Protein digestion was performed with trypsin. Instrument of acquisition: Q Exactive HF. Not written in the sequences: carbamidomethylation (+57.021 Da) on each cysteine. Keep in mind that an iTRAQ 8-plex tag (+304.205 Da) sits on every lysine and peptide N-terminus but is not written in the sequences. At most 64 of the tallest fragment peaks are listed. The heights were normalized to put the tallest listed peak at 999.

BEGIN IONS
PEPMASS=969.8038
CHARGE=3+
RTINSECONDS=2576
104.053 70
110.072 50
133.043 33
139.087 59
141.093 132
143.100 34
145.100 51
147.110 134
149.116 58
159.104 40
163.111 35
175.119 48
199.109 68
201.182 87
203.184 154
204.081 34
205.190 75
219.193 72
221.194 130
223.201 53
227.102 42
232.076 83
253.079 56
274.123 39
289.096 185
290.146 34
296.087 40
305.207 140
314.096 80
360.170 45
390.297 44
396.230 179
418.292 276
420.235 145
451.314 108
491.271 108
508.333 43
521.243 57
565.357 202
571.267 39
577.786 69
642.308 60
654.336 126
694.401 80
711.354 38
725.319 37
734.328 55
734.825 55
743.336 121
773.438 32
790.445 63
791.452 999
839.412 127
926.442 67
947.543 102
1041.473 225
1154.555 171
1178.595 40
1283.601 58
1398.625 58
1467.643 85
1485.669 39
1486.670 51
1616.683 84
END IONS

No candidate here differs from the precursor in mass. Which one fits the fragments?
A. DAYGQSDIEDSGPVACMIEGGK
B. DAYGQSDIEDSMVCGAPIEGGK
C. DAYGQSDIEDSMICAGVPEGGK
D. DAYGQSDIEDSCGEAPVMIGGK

C. Matched b and y ions: 15 for A, 16 for B, 20 for C and 14 for D.

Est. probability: 99%
Peak labels:
m/z 451.314: y1+
m/z 508.333: y2+
m/z 565.357: y3+
m/z 694.401: y4+
m/z 791.452: y5+
m/z 396.230: y5++
m/z 947.543: y7+
m/z 1178.595: y9+
m/z 420.235: b1+
m/z 491.271: b2+
m/z 654.336: b3+
m/z 711.354: b4+
m/z 839.412: b5+
m/z 926.442: b6+
m/z 1041.473: b7+
m/z 1154.555: b8+
m/z 1283.601: b9+
m/z 1398.625: b10+
m/z 1485.669: b11+
m/z 1616.683: b12+
m/z 773.438: y5-H2O+
m/z 1467.643: b11-H2O+
m/z 227.102: PE internal
m/z 232.076: CA internal
m/z 274.123: IC internal
m/z 289.096: CAG internal
m/z 104.053: Imm-M
m/z 133.043: Imm-C(cam)
m/z 1486.670: b11+ M+1